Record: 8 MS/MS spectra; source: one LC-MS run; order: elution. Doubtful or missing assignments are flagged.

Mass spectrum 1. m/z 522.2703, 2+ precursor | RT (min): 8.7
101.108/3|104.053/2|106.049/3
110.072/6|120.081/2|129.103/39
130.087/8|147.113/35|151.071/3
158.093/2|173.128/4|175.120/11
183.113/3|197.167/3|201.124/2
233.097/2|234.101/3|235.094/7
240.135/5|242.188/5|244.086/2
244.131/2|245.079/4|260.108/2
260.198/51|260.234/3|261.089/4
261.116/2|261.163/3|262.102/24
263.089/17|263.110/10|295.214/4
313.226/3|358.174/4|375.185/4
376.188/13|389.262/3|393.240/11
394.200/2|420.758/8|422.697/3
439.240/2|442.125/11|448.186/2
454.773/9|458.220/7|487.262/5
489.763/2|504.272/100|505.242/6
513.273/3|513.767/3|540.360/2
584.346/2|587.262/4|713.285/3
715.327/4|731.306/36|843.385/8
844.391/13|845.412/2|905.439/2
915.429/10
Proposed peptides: no confident match

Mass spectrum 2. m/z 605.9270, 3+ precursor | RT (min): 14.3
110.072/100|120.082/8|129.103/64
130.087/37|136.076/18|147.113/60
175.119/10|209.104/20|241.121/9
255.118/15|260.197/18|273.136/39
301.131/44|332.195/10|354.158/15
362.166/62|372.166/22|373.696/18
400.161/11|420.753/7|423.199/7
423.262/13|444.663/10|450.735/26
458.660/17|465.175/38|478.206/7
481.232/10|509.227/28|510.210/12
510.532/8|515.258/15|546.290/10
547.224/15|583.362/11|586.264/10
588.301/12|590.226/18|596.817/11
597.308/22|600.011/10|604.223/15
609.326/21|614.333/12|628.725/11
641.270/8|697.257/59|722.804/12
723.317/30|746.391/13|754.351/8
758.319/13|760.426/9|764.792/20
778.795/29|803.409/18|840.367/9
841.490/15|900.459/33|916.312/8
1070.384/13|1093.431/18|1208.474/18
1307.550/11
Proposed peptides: unidentified

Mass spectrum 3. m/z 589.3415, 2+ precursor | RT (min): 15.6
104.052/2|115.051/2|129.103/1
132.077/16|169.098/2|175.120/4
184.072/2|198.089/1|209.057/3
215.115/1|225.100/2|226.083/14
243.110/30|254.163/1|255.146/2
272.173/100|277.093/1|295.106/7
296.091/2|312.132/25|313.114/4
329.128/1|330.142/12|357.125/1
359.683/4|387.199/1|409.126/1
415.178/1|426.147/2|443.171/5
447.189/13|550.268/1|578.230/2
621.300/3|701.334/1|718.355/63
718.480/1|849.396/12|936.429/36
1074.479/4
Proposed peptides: no peptide assigned
Several fragments fit a peptide of similar m/z: NQSMPAYDPR [z=2] - y1+ 175.120, b2+ 243.110, y2+ 272.173, b3+ 330.142, y3+ 387.199, y5+ 621.300, y6+ 718.355, y7+ 849.396, y8+ 936.429

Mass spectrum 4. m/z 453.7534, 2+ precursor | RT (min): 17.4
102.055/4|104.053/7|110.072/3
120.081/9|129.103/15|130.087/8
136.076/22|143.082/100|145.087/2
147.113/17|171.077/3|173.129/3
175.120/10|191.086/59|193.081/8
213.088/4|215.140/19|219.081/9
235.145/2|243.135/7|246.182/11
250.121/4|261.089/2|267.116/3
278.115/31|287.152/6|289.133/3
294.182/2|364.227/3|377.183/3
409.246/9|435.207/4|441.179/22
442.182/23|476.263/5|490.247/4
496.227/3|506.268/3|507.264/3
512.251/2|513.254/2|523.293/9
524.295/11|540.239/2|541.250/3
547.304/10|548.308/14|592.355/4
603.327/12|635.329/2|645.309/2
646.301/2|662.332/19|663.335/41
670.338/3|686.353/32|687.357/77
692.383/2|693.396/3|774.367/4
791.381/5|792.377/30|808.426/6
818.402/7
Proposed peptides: {"FRPSFPR": "leaning, 65%"}
Fragment annotation:
m/z 120.081: Imm-F
m/z 175.120: y1+
m/z 287.152: b2-NH3+
m/z 506.268: y4+
m/z 603.327: y5+
m/z 635.329: b5+

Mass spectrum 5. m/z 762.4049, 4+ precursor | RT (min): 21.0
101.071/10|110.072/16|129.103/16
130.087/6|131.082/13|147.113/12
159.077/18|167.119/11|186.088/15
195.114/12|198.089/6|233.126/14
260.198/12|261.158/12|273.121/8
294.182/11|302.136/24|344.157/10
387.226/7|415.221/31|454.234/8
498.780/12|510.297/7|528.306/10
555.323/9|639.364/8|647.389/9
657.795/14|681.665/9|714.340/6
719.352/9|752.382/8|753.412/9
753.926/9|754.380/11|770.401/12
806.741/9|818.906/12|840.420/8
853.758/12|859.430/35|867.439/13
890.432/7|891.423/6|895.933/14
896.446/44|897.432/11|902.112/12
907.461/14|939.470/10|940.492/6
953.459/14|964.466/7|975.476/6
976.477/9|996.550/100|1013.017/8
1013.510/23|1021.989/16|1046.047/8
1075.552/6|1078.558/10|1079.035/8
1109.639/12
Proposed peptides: none found

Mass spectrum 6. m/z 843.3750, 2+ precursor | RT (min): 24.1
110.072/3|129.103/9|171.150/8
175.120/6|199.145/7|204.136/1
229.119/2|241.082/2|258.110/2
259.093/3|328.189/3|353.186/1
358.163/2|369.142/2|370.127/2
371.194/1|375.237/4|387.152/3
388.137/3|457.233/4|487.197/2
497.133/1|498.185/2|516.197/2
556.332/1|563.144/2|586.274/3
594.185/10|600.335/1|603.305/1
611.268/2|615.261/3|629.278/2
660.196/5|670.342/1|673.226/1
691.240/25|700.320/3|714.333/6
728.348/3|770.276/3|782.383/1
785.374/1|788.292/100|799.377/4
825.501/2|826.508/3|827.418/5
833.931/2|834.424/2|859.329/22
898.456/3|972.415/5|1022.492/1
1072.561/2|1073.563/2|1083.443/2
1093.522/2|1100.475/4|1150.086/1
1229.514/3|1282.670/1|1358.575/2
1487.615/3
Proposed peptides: unassigned

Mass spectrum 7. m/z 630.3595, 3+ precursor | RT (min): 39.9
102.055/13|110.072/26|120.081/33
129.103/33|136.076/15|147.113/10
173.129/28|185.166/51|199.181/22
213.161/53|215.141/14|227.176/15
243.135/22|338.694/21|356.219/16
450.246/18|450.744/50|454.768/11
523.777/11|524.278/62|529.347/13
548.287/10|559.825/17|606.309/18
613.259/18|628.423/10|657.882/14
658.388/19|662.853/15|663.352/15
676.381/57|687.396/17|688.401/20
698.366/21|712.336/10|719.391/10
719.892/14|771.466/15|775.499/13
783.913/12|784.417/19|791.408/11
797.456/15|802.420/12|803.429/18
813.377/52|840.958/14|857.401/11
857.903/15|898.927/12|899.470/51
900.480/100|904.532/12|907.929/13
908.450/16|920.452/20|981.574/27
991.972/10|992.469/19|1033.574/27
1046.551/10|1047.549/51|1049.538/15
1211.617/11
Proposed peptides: no confident match

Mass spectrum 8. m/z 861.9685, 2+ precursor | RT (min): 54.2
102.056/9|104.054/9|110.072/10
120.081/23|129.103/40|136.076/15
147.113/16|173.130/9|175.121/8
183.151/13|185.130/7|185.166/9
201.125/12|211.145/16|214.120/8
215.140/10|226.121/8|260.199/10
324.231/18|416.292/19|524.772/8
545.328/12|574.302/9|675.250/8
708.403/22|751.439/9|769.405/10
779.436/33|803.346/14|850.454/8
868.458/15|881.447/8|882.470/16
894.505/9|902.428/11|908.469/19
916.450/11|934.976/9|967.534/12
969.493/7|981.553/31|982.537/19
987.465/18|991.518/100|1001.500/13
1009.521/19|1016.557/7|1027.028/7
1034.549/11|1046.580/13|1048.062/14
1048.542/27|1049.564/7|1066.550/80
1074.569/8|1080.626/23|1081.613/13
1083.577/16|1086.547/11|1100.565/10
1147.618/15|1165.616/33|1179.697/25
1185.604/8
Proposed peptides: no peptide assigned
Several fragments fit a peptide of similar m/z: IPLLGQEMVVVKLDTDDDLAIVGTEAYEGVIK [z=4] - y1+ 147.113, b2+ 211.145, y2+ 260.199, y5+ 545.328, b7+ 751.439, b8+ 882.470, y8+ 908.469, y9+ 1009.521, y11+ 1165.616

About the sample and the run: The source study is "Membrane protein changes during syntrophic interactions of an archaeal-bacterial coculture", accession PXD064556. Species listed for the study: Nitratidesulfovibrio vulgaris str. Hildenborough and Methanococcus maripaludis S2. Experimental condition: material: whole cells; medium: CCMA medium, anaerobic, 37 °C; time: stationary phase. Protein cleavage by trypsin. Instrument: Orbitrap Exploris 480; fragmentation: HCD.